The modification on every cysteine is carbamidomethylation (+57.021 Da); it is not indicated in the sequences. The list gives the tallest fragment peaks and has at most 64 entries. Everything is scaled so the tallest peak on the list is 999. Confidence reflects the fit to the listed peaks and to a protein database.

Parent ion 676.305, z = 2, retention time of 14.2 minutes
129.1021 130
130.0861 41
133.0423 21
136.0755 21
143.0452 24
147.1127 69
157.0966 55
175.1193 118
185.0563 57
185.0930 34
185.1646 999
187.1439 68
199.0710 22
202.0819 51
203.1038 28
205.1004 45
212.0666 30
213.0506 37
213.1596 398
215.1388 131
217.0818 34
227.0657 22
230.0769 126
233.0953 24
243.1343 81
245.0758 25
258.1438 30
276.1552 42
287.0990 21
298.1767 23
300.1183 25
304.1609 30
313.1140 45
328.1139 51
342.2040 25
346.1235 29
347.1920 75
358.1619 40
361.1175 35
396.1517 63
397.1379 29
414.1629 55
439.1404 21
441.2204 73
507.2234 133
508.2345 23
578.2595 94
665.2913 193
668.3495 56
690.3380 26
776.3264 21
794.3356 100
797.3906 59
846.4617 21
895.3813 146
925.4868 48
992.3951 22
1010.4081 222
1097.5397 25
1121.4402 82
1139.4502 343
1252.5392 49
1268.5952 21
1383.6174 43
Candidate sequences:
- VLEDTESACAEK (99%)
Modified residues: only the fixed ones | Molecular formula: C54H90N14O24S | Residues whose order the peaks leave open: none
Labelled peaks:
y1: 147.11
y2: 276.16
y3: 347.19
y4: 507.22
y5: 578.26
y6: 665.29
y7: 794.34
y8: 895.38
y9: 1010.41
y10: 1139.45
y11: 1252.54
b2: 213.16
b3: 342.20
y1-H2O: 129.10
y1-NH3: 130.09
y2-H2O: 258.14
y7-H2O: 776.33
y9-H2O: 992.40
y10-H2O: 1121.44
a2: 185.16
internal-DT-H2O: 199.07
internal-LE-CO: 215.14
internal-DT: 217.08
internal-ED-H2O: 227.07
internal-LE: 243.13
internal-ED: 245.08
internal-EDT-H2O: 328.11
internal-EDT: 346.12
internal-LED: 358.16
internal-CAE: 361.12
C(cam) immonium: 133.04

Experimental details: enzyme=trypsin. The spectra come from Q Exactive HF, and fragmentation was by HCD.